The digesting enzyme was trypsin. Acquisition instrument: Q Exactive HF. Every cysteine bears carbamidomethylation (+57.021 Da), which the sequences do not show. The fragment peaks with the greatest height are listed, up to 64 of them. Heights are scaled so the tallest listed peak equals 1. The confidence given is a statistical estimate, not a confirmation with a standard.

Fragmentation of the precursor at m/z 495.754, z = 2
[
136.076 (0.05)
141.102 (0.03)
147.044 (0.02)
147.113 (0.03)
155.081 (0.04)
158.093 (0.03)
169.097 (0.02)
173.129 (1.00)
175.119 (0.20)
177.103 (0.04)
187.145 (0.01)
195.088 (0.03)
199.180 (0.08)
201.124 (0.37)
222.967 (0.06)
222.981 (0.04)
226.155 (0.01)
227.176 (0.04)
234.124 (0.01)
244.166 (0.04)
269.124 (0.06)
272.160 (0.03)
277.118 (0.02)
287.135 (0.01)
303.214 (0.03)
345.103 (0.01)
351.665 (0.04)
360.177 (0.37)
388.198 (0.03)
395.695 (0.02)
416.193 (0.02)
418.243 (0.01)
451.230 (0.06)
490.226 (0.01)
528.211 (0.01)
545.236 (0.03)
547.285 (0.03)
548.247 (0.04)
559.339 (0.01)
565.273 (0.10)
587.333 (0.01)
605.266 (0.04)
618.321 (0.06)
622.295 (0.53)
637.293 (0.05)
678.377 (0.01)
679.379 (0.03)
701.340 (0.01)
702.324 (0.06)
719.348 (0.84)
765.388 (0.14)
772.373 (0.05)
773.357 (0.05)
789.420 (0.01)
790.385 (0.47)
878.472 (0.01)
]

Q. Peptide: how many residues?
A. Length: 9 residues.

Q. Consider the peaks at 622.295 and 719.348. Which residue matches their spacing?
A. The observed gap, 97.053, agrees with the residue mass of proline (P), 97.053.

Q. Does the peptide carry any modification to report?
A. No modifications to list.

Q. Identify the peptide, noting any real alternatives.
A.
  SIAPGNFER | 99%

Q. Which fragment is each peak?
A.
mz,ion
173.129,a2
719.348,y6
622.295,y5
790.385,y7
360.177,y6++
201.124,b2
175.119,y1
565.273,y4
269.124,PGN internal
702.324,y6-NH3
451.230,y3
772.373,y7-H2O
773.357,y7-NH3
605.266,y5-NH3
155.081,PG internal
351.665,y6-NH3++
244.166,a3
548.247,y4-NH3
141.102,AP-CO internal
158.093,y1-NH3
545.236,PGNFE internal
272.160,b3
277.118,FE internal
169.097,AP internal
416.193,PGNF internal
395.695,y7++
287.135,y2-NH3
701.340,y6-H2O

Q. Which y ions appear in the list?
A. y1, y3, y4, y5, y6 and y7.

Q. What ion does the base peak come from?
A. The ion at m/z 173.129 is a2, corresponding to the first 2 residues (SI), charge 1+, minus CO.

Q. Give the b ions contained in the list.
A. b2 and b3.

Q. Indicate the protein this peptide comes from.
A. glucan endo-1,3-beta-D-glucosidase (KK1_001882, A0A151SLN4), residues 326 to 334; the same sequence is also encoded elsewhere (other genes: 3).